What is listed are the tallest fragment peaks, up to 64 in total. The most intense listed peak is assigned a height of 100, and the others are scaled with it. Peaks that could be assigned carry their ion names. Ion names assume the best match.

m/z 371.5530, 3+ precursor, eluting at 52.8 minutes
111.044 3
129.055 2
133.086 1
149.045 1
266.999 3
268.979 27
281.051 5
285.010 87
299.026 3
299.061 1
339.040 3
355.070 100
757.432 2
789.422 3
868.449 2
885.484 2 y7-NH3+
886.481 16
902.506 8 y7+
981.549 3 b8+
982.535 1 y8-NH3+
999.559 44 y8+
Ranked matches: {"LPSRLEREL": 0.90}
Molecular formula: C48H85N15O15
Monoisotopic mass: 1111.6350 Da
Mass error: +2.0 ppm
From protein: Actin-related protein 2 (ACTR2, P61160)
Position in protein: 313-321
Taxon: Homo sapiens
Measured neutral mass: 1111.637 Da

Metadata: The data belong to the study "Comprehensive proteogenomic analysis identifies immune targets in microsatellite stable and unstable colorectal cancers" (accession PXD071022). The specimen is from Homo sapiens. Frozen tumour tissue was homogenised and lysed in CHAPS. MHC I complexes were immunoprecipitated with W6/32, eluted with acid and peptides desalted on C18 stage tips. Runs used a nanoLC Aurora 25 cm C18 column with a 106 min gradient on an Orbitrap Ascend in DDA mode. The sample: material: primary tumor tissue (large intestine); clinical group: colorectal adenocarcinoma; extract: HLA class I peptides (W6/32 immunoprecipitation). The peptides were not produced by a protease digestion step. The peptides were measured on Orbitrap Ascend.